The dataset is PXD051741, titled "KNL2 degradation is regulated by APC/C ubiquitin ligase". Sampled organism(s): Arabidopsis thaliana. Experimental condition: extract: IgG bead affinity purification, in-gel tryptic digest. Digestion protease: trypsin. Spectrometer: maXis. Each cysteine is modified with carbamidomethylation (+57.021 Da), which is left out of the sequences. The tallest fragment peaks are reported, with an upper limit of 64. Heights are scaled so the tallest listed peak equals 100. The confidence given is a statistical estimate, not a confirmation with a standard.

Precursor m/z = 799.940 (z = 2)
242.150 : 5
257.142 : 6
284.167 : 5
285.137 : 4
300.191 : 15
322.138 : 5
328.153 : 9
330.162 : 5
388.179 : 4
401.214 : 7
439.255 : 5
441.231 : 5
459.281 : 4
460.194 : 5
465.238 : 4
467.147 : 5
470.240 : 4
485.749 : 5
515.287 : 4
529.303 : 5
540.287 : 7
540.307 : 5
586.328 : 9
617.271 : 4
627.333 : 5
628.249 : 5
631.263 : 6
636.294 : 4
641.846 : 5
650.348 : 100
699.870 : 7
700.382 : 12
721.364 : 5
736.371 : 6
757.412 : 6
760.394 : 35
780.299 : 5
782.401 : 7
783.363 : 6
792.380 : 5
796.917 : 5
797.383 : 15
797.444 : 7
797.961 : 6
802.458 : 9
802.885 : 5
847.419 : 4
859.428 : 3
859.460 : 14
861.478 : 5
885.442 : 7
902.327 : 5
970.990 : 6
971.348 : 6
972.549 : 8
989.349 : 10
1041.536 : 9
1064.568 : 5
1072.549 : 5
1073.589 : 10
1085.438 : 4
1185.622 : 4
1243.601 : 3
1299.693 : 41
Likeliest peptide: SIVPETLVSSGKPER
Probability correct: 0.99
Also possible: none
Formula: C69H119N19O24 | Explained intensity: 47% | Observed mass: 1597.865 Da | Order not fixed by the main ion series: S1-V3, P4-E5, P13-R15
Fragment ions: 300.191 (b_3), 401.214 (y_3), 439.255 (internal IVPE), 441.231 (internal PETL), 529.303 (y_4), 586.328 (y_5), 627.333 (b_6), 650.348 (y_12^2), 760.394 (y_7), 859.460 (y_8), 972.549 (y_9), 1073.589 (y_10), 1299.693 (y_12)